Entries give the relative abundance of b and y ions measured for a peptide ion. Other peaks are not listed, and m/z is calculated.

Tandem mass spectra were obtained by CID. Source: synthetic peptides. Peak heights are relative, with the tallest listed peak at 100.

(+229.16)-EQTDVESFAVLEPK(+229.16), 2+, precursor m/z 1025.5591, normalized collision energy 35
moz=359.213 abundance=5 assignment=b1
moz=376.276 abundance=24 assignment=y1
moz=473.328 abundance=100 assignment=y2
moz=487.271 abundance=5 assignment=b2
moz=560.334 abundance=5 assignment=y8^2+
moz=588.319 abundance=4 assignment=b3
moz=602.371 abundance=18 assignment=y3
moz=624.855 abundance=2 assignment=y9^2+
moz=674.390 abundance=4 assignment=y10^2+
moz=703.346 abundance=52 assignment=b4
moz=715.455 abundance=29 assignment=y4
moz=731.903 abundance=4 assignment=y11^2+
moz=782.427 abundance=2 assignment=y12^2+
moz=802.414 abundance=22 assignment=b5
moz=814.524 abundance=17 assignment=y5
moz=846.456 abundance=4 assignment=y13^2+
moz=885.561 abundance=17 assignment=y6
moz=931.457 abundance=35 assignment=b6
moz=1032.629 abundance=4 assignment=y7
moz=1119.661 abundance=17 assignment=y8
moz=1165.557 abundance=15 assignment=b8
moz=1236.595 abundance=33 assignment=b9
moz=1248.704 abundance=12 assignment=y9
moz=1335.663 abundance=41 assignment=b10
moz=1347.772 abundance=20 assignment=y10
moz=1448.747 abundance=28 assignment=b11
moz=1462.799 abundance=7 assignment=y11
moz=1563.847 abundance=4 assignment=y12
moz=1577.790 abundance=58 assignment=b12
moz=1674.842 abundance=5 assignment=b13
moz=1691.905 abundance=3 assignment=y13

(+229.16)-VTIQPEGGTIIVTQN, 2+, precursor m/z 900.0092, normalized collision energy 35
moz=261.119 abundance=22 assignment=y2
moz=329.239 abundance=16 assignment=b1
moz=362.167 abundance=22 assignment=y3
moz=430.286 abundance=12 assignment=b2
moz=461.235 abundance=12 assignment=y4
moz=543.370 abundance=31 assignment=b3
moz=574.320 abundance=44 assignment=y5
moz=671.429 abundance=100 assignment=b4
moz=687.404 abundance=6 assignment=y6
moz=768.482 abundance=22 assignment=b5
moz=788.451 abundance=47 assignment=y7
moz=845.473 abundance=28 assignment=y8
moz=954.546 abundance=9 assignment=b7
moz=1128.589 abundance=88 assignment=y11
moz=1225.699 abundance=66 assignment=b10
moz=1256.648 abundance=31 assignment=y12
moz=1338.783 abundance=47 assignment=b11
moz=1437.851 abundance=53 assignment=b12
moz=1470.780 abundance=6 assignment=y14
moz=1538.899 abundance=12 assignment=b13

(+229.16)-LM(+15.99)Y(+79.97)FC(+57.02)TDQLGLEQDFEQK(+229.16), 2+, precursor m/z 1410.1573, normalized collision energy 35
moz=490.290 abundance=4 assignment=b2
moz=504.334 abundance=13 assignment=y2
moz=633.377 abundance=8 assignment=y3
moz=733.319 abundance=8 assignment=b3
moz=780.445 abundance=63 assignment=y4
moz=782.414 abundance=3 assignment=y11^2+
moz=880.388 abundance=8 assignment=b4
moz=890.452 abundance=2 assignment=y13^2+
moz=895.472 abundance=18 assignment=y5
moz=970.467 abundance=2 assignment=y14^2+
moz=1023.531 abundance=32 assignment=y6
moz=1040.418 abundance=9 assignment=b5
moz=1044.001 abundance=6 assignment=y15^2+
moz=1141.466 abundance=5 assignment=b6
moz=1152.573 abundance=46 assignment=y7
moz=1165.516 abundance=6 assignment=y16^2+
moz=1256.493 abundance=100 assignment=b7
moz=1265.657 abundance=17 assignment=y8
moz=1322.679 abundance=76 assignment=y9
moz=1384.552 abundance=17 assignment=b8
moz=1435.763 abundance=25 assignment=y10
moz=1497.636 abundance=31 assignment=b9
moz=1554.657 abundance=10 assignment=b10
moz=1563.822 abundance=66 assignment=y11
moz=1667.741 abundance=17 assignment=b11
moz=1678.849 abundance=13 assignment=y12
moz=1779.896 abundance=16 assignment=y13
moz=1796.784 abundance=19 assignment=b12
moz=1924.842 abundance=7 assignment=b13
moz=1939.927 abundance=8 assignment=y14

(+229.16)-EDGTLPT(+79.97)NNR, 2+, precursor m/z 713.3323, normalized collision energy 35
moz=289.162 abundance=1 assignment=y2
moz=359.213 abundance=4 assignment=b1
moz=403.205 abundance=9 assignment=y3
moz=474.240 abundance=19 assignment=b2
moz=584.219 abundance=4 assignment=y4
moz=632.309 abundance=6 assignment=b4
moz=681.272 abundance=100 assignment=y5
moz=745.393 abundance=18 assignment=b5
moz=794.356 abundance=2 assignment=y6
moz=842.446 abundance=1 assignment=b6
moz=895.403 abundance=1 assignment=y7
moz=952.425 abundance=10 assignment=y8
moz=1067.452 abundance=1 assignment=y9
moz=1251.546 abundance=2 assignment=b9

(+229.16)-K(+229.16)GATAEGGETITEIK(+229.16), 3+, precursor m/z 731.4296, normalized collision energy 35
moz=322.728 abundance=1 assignment=b2^2+
moz=358.247 abundance=4 assignment=b3^2+
moz=376.276 abundance=28 assignment=y1
moz=408.771 abundance=6 assignment=b4^2+
moz=444.289 abundance=10 assignment=b5^2+
moz=489.360 abundance=39 assignment=y2
moz=508.811 abundance=33 assignment=b6^2+
moz=531.816 abundance=1 assignment=y7^2+
moz=537.321 abundance=13 assignment=b7^2+
moz=560.327 abundance=2 assignment=y8^2+
moz=565.832 abundance=13 assignment=b8^2+
moz=587.428 abundance=2 assignment=b1
moz=588.837 abundance=2 assignment=y9^2+
moz=618.402 abundance=27 assignment=y3
moz=630.353 abundance=70 assignment=b9^2+
moz=653.359 abundance=2 assignment=y10^2+
moz=680.877 abundance=100 assignment=b10^2+
moz=688.877 abundance=5 assignment=y11^2+
moz=715.487 abundance=8 assignment=b3
moz=719.450 abundance=76 assignment=y4
moz=737.419 abundance=11 assignment=b11^2+
moz=774.920 abundance=2 assignment=y13^2+
moz=787.943 abundance=22 assignment=b12^2+
moz=803.430 abundance=1 assignment=y14^2+
moz=816.534 abundance=3 assignment=b4
moz=832.534 abundance=19 assignment=y5
moz=852.464 abundance=25 assignment=b13^2+
moz=887.571 abundance=5 assignment=b5
moz=909.006 abundance=13 assignment=b14^2+
moz=933.582 abundance=16 assignment=y6
moz=1016.614 abundance=14 assignment=b6
moz=1062.624 abundance=2 assignment=y7
moz=1073.635 abundance=2 assignment=b7
moz=1119.646 abundance=3 assignment=y8
moz=1130.657 abundance=2 assignment=b8
moz=1176.667 abundance=8 assignment=y9
moz=1259.700 abundance=4 assignment=b9
moz=1305.710 abundance=5 assignment=y10
moz=1360.747 abundance=2 assignment=b10
moz=1376.747 abundance=2 assignment=y11

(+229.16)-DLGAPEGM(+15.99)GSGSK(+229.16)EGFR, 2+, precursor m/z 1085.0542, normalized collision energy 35
moz=345.197 abundance=31 assignment=b1
moz=379.209 abundance=22 assignment=y3
moz=458.281 abundance=14 assignment=b2
moz=508.251 abundance=4 assignment=y4
moz=515.303 abundance=29 assignment=b3
moz=586.340 abundance=67 assignment=b4
moz=679.340 abundance=6 assignment=y11^2+
moz=683.393 abundance=4 assignment=b5
moz=743.862 abundance=2 assignment=y12^2+
moz=792.388 abundance=18 assignment=y13^2+
moz=812.435 abundance=73 assignment=b6
moz=827.906 abundance=6 assignment=y14^2+
moz=831.432 abundance=2 assignment=b13^2+
moz=856.417 abundance=8 assignment=y15^2+
moz=865.509 abundance=8 assignment=y5
moz=869.457 abundance=8 assignment=b7
moz=895.953 abundance=8 assignment=b14^2+
moz=912.959 abundance=100 assignment=y16^2+
moz=924.464 abundance=4 assignment=b15^2+
moz=952.541 abundance=12 assignment=y6
moz=997.998 abundance=20 assignment=b16^2+
moz=1009.563 abundance=22 assignment=y7
moz=1016.492 abundance=10 assignment=b8
moz=1073.513 abundance=4 assignment=b9
moz=1096.595 abundance=6 assignment=y8
moz=1153.616 abundance=22 assignment=y9
moz=1160.546 abundance=4 assignment=b10
moz=1217.567 abundance=2 assignment=b11
moz=1300.652 abundance=2 assignment=y10
moz=1357.673 abundance=53 assignment=y11
moz=1583.769 abundance=47 assignment=y13
moz=1654.806 abundance=4 assignment=y14
moz=1661.857 abundance=2 assignment=b13
moz=1711.827 abundance=14 assignment=y15
moz=1790.900 abundance=18 assignment=b14
moz=1824.911 abundance=20 assignment=y16
moz=1994.989 abundance=6 assignment=b16

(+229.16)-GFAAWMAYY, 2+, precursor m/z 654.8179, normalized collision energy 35
moz=345.145 abundance=31 assignment=y2
moz=416.182 abundance=7 assignment=y3
moz=505.297 abundance=14 assignment=b3
moz=547.222 abundance=10 assignment=y4
moz=576.334 abundance=10 assignment=b4
moz=733.301 abundance=5 assignment=y5
moz=762.414 abundance=17 assignment=b5
moz=893.454 abundance=19 assignment=b6
moz=964.491 abundance=100 assignment=b7
moz=1127.555 abundance=9 assignment=b8

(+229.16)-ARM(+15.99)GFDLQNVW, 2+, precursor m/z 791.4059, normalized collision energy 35
moz=462.234 abundance=31 assignment=b6^2+
moz=582.805 abundance=15 assignment=b8^2+
moz=639.827 abundance=92 assignment=b9^2+
moz=659.351 abundance=15 assignment=y5
moz=689.361 abundance=100 assignment=b10^2+
moz=923.461 abundance=46 assignment=b6
moz=1164.603 abundance=8 assignment=b8

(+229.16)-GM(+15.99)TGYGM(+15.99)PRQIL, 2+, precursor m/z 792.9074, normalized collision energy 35
moz=606.789 abundance=25 assignment=b9^2+
moz=626.398 abundance=50 assignment=y5
moz=727.360 abundance=100 assignment=b11^2+
moz=959.416 abundance=50 assignment=b7
moz=1050.540 abundance=25 assignment=y9

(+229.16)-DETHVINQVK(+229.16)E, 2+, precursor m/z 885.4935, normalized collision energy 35
moz=345.197 abundance=22 assignment=b1
moz=474.240 abundance=7 assignment=b2
moz=505.318 abundance=12 assignment=y2
moz=575.287 abundance=7 assignment=b3
moz=604.387 abundance=7 assignment=y3
moz=633.338 abundance=3 assignment=b9^2+
moz=648.877 abundance=3 assignment=y9^2+
moz=712.346 abundance=25 assignment=b4
moz=713.399 abundance=10 assignment=y10^2+
moz=732.445 abundance=9 assignment=y4
moz=811.415 abundance=100 assignment=b5
moz=846.488 abundance=40 assignment=y5
moz=924.499 abundance=16 assignment=b6
moz=959.572 abundance=30 assignment=y6
moz=1038.542 abundance=7 assignment=b7
moz=1058.641 abundance=9 assignment=y7
moz=1166.600 abundance=6 assignment=b8
moz=1195.700 abundance=10 assignment=y8
moz=1265.669 abundance=10 assignment=b9
moz=1296.747 abundance=4 assignment=y9
moz=1425.790 abundance=10 assignment=y10

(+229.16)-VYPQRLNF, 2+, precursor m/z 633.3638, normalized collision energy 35
moz=280.129 abundance=3 assignment=y2
moz=387.716 abundance=1 assignment=y6^2+
moz=393.213 abundance=63 assignment=y3
moz=437.261 abundance=41 assignment=b5^2+
moz=492.302 abundance=100 assignment=b2
moz=493.803 abundance=31 assignment=b6^2+
moz=549.314 abundance=4 assignment=y4
moz=550.824 abundance=30 assignment=b7^2+
moz=589.355 abundance=3 assignment=b3
moz=677.373 abundance=2 assignment=y5
moz=717.413 abundance=18 assignment=b4
moz=774.426 abundance=98 assignment=y6
moz=873.514 abundance=42 assignment=b5
moz=986.598 abundance=1 assignment=b6